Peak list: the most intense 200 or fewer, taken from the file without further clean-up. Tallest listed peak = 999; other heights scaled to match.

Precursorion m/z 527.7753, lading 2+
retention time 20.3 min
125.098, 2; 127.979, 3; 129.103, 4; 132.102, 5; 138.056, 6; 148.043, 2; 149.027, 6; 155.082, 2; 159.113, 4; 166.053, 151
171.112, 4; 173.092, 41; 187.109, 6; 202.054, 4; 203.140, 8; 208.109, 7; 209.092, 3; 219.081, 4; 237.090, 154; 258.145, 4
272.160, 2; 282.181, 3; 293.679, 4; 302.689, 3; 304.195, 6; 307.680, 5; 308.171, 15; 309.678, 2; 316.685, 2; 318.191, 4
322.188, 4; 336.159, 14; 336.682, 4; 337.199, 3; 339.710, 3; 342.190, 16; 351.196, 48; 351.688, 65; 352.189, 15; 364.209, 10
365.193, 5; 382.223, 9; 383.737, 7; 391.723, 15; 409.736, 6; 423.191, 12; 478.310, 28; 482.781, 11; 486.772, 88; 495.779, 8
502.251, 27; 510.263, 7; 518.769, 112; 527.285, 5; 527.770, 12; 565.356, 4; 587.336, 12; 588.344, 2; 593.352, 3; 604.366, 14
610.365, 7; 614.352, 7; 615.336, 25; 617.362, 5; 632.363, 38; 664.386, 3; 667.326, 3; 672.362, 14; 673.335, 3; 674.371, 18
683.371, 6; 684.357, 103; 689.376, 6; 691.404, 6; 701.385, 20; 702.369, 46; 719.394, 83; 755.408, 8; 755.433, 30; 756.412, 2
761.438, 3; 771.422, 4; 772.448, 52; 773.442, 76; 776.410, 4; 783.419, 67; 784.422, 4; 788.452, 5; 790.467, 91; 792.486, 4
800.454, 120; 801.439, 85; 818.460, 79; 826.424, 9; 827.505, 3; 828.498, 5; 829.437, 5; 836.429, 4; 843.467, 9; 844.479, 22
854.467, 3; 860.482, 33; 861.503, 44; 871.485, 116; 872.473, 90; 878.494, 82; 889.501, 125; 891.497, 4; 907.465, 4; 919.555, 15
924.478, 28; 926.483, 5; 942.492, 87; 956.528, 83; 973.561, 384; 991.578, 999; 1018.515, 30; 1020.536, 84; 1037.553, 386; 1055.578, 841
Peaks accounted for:
y1 +M[Oxidation]	166.053
y2 +A	237.090
y3 +V	336.159
y4 +S	423.191
y6 +HI	673.335
y7 +R	829.437
y8 +P	926.483
b3 +QPR	382.223
b5 +HI	632.363
b5^2	316.685
b6 +S	719.394
b7 +V	818.460
b7^2	409.736
b8 +A	889.501
y1-H2O	148.043
y2-CH4SO	173.092
y2-H2O	219.081
y3-CH4SO	272.160
b2-H2O	208.109
b2-NH3	209.092
b3-H2O	364.209
b3-NH3	365.193
b4-NH3	502.251
b5-H2O	614.352
b5-NH3	615.336
b5-H2O^2	307.680
b5-NH3^2	308.171
b6-H2O	701.385
b6-NH3	702.369
b6-H2O^2	351.196
b6-NH3^2	351.688
b7-H2O	800.454
b7-NH3	801.439
b8-H2O	871.485
b8-NH3	872.473
a5	604.366
a6	691.404
a7	790.467
a8	861.503
precursor-CH4SO^2	495.779
precursor-H2O^2	518.769
int(SVA)	258.145
b6-NH3^2 M+1	352.189
Putative IDs:
#1 QPRHISVAM[Oxidation] (very strong, 99%)
Modifications: oxidation on M9
Mass error: -2.7 ppm
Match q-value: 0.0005
Protein's organism: Homo sapiens
Neutral mass: 1053.536 Da
Order not shown by the fragments: H4-I5

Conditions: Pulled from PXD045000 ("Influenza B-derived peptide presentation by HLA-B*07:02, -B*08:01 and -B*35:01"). Origin (species): Homo sapiens. Sample details: strain: C1R.B*07:02; material: B-lymphoblastoid cells; genotype: transfected with HLA-B*07:02; treatment: uninfected; extract: HLA class I peptides immunopurified with W6/32 antibody; fraction: pool 3. Note that the peptides were measured with no protease digestion. The experiment used Q Exactive as its mass spectrometer.